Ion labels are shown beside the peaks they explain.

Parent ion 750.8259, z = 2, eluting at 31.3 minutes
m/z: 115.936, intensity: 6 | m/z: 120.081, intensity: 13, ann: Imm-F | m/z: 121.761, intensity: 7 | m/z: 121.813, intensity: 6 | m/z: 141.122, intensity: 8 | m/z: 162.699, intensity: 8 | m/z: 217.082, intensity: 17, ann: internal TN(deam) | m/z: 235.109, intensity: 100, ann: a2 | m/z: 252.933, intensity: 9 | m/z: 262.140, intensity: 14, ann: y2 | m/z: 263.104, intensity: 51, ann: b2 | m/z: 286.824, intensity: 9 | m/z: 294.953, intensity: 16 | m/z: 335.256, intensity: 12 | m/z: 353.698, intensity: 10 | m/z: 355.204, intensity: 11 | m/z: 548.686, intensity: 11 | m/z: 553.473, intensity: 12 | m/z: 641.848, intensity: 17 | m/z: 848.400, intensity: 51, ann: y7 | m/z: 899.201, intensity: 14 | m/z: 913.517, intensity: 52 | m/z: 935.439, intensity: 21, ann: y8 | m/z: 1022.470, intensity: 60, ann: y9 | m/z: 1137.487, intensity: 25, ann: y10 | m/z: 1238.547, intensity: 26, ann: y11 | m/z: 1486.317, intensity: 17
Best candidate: DFTN(deam)SSSQEEIDK, high
Formula: C61H93N15O29 | Monoisotopic mass: 1499.6264 Da | Error: +7.2 ppm | Explained intensity: 63% | Bond coverage: 6 of 12 | Source protein: Serine/threonine-protein phosphatase 2A regulatory subunit B'' subunit alpha (PPP2R3A, Q06190) | Protein's organism: Homo sapiens | Stretches of unproven order: D1-F2, S7-I11, D12-K13

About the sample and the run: Derived from Homo sapiens. Cleavage enzyme: trypsin. MS/MS fragmentation: HCD.